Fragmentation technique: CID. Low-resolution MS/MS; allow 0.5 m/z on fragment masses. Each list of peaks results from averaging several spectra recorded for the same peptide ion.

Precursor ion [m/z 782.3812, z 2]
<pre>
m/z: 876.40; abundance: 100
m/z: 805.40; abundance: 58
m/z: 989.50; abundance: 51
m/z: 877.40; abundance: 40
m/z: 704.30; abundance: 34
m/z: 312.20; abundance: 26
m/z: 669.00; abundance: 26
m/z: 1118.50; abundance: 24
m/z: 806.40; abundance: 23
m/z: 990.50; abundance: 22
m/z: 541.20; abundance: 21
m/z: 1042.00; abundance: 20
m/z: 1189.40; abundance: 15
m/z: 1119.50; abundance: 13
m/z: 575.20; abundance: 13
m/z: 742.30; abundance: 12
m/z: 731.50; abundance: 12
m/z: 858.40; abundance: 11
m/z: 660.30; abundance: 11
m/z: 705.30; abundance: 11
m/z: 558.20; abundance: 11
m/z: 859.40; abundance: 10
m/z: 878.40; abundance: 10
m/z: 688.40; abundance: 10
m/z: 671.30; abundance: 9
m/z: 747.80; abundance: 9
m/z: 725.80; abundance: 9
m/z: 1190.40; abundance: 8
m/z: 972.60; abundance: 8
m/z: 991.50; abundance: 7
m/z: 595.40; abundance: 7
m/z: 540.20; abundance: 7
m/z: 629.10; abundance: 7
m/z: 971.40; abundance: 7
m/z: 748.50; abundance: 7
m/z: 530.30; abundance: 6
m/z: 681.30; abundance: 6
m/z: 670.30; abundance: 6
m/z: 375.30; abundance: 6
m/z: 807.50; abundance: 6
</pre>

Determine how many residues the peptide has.
13 residues in total.

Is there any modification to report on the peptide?
No, nothing to report.

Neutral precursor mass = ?
The calculation (m/z − 1.00728) × 2 returns 1562.748 Da.

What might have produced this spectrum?
LNFAEIATYNDHR
Est. probability: 99%

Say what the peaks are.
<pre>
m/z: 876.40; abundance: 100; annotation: y7
m/z: 805.40; abundance: 58; annotation: y6
m/z: 989.50; abundance: 51; annotation: y8
m/z: 877.40; abundance: 40; annotation: y7 iso1
m/z: 704.30; abundance: 34; annotation: y5
m/z: 312.20; abundance: 26; annotation: y2
m/z: 669.00; abundance: 26; annotation: y11^2+
m/z: 1118.50; abundance: 24; annotation: y9
m/z: 806.40; abundance: 23; annotation: y6 iso1
m/z: 990.50; abundance: 22; annotation: y8 iso1
m/z: 541.20; abundance: 21; annotation: y4
m/z: 1042.00; abundance: 20; annotation: ?
m/z: 1189.40; abundance: 15; annotation: ?
m/z: 1119.50; abundance: 13; annotation: ?
m/z: 575.20; abundance: 13; annotation: b5
m/z: 742.30; abundance: 12; annotation: b7-NH3
m/z: 731.50; abundance: 12; annotation: ?
m/z: 858.40; abundance: 11; annotation: y7-H2O
m/z: 660.30; abundance: 11; annotation: ?
m/z: 705.30; abundance: 11; annotation: y5 iso1
m/z: 558.20; abundance: 11; annotation: b5-NH3
m/z: 859.40; abundance: 10; annotation: ?
m/z: 878.40; abundance: 10; annotation: ?
m/z: 688.40; abundance: 10; annotation: b6
m/z: 671.30; abundance: 9; annotation: b6-NH3
m/z: 747.80; abundance: 9; annotation: ?
m/z: 725.80; abundance: 9; annotation: y12^2+
m/z: 1190.40; abundance: 8; annotation: ?
m/z: 972.60; abundance: 8; annotation: y8-NH3
m/z: 991.50; abundance: 7; annotation: ?
m/z: 595.40; abundance: 7; annotation: y10^2+
m/z: 540.20; abundance: 7; annotation: ?
m/z: 629.10; abundance: 7; annotation: ?
m/z: 971.40; abundance: 7; annotation: y8-H2O
m/z: 748.50; abundance: 7; annotation: ?
m/z: 530.30; abundance: 6; annotation: ?
m/z: 681.30; abundance: 6; annotation: ?
m/z: 670.30; abundance: 6; annotation: b6-H2O
m/z: 375.30; abundance: 6; annotation: b3
m/z: 807.50; abundance: 6; annotation: ?
</pre>

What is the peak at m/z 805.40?
Identity of m/z 805.40: y6 - the last 6 residues (TYNDHR), charge 1+.

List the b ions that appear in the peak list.
b3, b5 and b6.

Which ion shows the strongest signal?
m/z 876.40 = y7; the last 7 residues (ATYNDHR), charge 1+.

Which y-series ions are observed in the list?
y2, y4, y5, y6, y7, y8, y9, y10, y11 and y12.